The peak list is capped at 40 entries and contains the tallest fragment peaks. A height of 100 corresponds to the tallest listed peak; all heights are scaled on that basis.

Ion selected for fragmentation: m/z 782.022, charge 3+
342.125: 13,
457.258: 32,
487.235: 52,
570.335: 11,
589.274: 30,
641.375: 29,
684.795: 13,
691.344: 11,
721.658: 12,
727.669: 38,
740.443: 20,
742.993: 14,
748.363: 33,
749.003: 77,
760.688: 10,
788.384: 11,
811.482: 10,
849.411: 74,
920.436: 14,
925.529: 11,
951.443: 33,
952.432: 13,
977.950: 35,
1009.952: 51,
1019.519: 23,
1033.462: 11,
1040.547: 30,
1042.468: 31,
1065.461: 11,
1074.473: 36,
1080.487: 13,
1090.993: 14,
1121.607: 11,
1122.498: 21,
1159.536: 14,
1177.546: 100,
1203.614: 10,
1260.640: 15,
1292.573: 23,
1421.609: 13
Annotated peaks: 691.34 [y7], 748.36 [y8 +G], 849.41 [y9 +T], 1019.52 [y11 +GL], 952.43 [y18^2], 1009.95 [y19^2 +D], 1074.47 [y20^2 +E], 749.00 [y21^3 +P], 977.95 [b18^2], 920.44 [y18-CH4SO^2], 1042.47 [y20-CH4SO^2], 1065.46 [y20-H2O^2], 760.69 [precursor-CH4SO^3]
Peptide: VPEDGFEKEM[+15.9949]M[+15.9949]GLTGGFPGGEK
Match probability: 0.90
Other contenders: -
Modified residues: oxidation on M10 and oxidation on M11
Backbone bonds with an ion: 9 of 21
Further peaks fit a co-eluting peptide: GGSTGYDNAVALPAGGR [z=2] - 570.34 [y6], 641.38 [y7], 740.44 [y8], 811.48 [y9], 925.53 [y10], 1040.55 [y11], 1203.61 [y12], 1260.64 [y13]

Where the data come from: Sampled organism(s): Arabidopsis thaliana. Thylakoids pelleted from leaf homogenate; plastoglobules released by sonication and floated on sucrose, lyophilized; SDS-PAGE, lanes cut into 7 or 9 slices, in-gel trypsin digestion; label-free nano-LC-MS/MS on Q Exactive. Sample details: strain: Col-0; time: 2.5 weeks growth; medium: soil, 16 hour photoperiod. Enzyme used for proteolysis: trypsin. Instrument for these spectra: Q Exactive.